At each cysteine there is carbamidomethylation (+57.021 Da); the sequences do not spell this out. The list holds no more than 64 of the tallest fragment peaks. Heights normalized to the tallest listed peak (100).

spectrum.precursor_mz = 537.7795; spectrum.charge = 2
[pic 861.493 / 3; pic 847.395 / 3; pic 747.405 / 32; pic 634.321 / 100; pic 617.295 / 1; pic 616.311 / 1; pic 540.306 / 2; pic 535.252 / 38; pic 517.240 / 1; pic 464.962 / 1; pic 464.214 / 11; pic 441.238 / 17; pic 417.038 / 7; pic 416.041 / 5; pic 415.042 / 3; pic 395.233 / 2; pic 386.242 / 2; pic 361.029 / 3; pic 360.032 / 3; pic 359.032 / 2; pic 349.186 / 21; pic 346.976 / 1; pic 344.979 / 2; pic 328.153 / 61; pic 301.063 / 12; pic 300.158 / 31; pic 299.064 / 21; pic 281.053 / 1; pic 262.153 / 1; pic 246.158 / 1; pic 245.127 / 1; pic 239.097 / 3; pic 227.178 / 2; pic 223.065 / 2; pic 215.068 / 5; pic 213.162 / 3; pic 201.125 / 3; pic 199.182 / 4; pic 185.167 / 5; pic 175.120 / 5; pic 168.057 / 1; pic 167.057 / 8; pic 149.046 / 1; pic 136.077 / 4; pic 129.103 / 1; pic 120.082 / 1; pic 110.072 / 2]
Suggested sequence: (ac)-GDLIVADSSR
Confidence: secure
Modifications: acetylation on the N-terminus; Formula: C44H75N13O18; Precursor error: +8.5 ppm; Bond coverage: 8 of 9; Protein match: E3 ubiquitin-protein ligase TRIM32 (TRIM32, Q13049); Residues: 587-596; Taxon: Homo sapiens
Identified fragments: 634.321 [y6], 328.153 [b3], 535.252 [y5], 747.405 [y7], 300.158 [a3], 349.186 [y3], 441.238 [b4], 464.214 [y4], 185.167 [int IV-CO], 175.120 [y1], 215.068 [b2], 199.182 [int LI-CO], 213.162 [int IV], 540.306 [b5], 227.178 [int LI], 616.311 [y6-H2O], 517.240 [y5-H2O], 262.153 [y2], 245.127 [y2-NH3], 617.295 [y6-NH3]

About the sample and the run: The sample material stems from Homo sapiens. Digestion protease: trypsin. The experiment used HCD for fragmentation.